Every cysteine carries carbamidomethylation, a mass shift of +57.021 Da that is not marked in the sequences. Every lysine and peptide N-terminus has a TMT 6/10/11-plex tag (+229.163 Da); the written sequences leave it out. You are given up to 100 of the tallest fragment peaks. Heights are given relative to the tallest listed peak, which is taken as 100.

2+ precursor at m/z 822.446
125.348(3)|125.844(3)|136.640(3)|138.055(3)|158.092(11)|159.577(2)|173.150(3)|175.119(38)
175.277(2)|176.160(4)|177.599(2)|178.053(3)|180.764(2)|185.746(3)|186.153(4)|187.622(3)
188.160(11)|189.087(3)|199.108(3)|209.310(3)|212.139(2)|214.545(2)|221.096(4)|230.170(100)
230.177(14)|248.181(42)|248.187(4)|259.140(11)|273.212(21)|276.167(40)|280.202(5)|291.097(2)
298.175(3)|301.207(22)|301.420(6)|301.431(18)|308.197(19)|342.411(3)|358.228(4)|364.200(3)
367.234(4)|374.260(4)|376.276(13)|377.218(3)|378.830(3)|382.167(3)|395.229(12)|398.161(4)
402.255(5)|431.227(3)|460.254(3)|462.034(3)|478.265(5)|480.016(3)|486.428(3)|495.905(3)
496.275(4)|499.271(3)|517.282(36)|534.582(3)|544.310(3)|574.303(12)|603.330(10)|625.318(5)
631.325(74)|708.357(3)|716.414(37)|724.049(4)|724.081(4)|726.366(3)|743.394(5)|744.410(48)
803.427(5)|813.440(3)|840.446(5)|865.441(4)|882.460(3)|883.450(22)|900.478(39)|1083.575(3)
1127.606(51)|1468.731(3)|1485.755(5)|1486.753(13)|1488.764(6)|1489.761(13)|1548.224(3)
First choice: ATDGGIPPLSTETR
P(correct): 0.99
Elemental formula: C67[13C]4H119N18[15N]O25 | Calculated monoisotopic mass: 1642.8729 Da | Intensity explained: 68% | Bonds covered: 9 of 13 | Protein's organism: Mus musculus
Ion assignments: 158.092 (y1-NH3), 175.119 (y1), 189.087 (internal-ST), 230.170 (tag ion), 259.140 (y2-NH3), 273.212 (a1), 276.167 (y2), 298.175 (internal-PLS), 301.207 (b1), 308.197 (internal-IPP), 374.260 (a2), 395.229 (internal-PPLS), 402.255 (b2), 496.275 (internal-PPLST), 499.271 (b3-H2O), 517.282 (b3), 574.303 (b4), 603.330 (a5), 625.318 (internal-PPLSTE), 631.325 (b5), 716.414 (a6), 744.410 (b6), 803.427 (y7), 813.440 (p-H2O²⁺), 882.460 (y8-H2O), 883.450 (y8-NH3), 900.478 (y8), 1127.606 (y11)

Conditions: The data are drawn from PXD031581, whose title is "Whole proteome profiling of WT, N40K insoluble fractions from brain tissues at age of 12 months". The specimen is from Mus musculus. Sample conditions: run type: fraction series; material: hippocampus; time: 12 months of age; extract: RIPA-insoluble fraction (8 M urea, 2% SDS); tmt mix: wild type and N40K transgenic; fraction: 32. The protein sample was treated with trypsin for digestion. Mass spectrometer Q Exactive HF, fragmentation HCD.